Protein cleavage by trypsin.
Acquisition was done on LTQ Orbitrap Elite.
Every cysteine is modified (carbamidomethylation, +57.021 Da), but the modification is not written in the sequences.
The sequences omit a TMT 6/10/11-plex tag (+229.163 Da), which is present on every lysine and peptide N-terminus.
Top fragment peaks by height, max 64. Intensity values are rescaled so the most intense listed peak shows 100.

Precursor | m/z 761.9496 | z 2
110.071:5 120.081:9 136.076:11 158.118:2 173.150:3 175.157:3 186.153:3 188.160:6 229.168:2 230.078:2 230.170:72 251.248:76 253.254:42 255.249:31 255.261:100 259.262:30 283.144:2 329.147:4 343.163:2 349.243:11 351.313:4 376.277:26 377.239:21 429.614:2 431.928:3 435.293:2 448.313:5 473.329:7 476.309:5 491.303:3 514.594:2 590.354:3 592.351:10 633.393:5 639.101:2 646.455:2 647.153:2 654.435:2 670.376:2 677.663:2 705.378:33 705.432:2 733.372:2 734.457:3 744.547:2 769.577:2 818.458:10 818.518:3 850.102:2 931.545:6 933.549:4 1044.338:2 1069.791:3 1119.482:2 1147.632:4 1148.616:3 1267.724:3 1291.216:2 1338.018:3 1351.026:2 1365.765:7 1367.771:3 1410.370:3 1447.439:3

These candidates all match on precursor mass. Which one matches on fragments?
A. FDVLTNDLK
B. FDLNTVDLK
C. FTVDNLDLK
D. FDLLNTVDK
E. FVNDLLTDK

Option: E; peptide: FVNDLLTDK.

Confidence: very high
Explained peaks: 230.17: tag ion; 705.38: b4; 376.28: y1; 377.24: b1; 349.24: a1; 592.35: y3; 818.46: b5; 120.08: immonium F; 931.55: b6; 476.31: b2; 448.31: a2; 933.55: y6; 329.15: VND internal; 590.35: b3; 491.30: y2; 818.52: y5; 343.16: NDL internal; 705.43: y4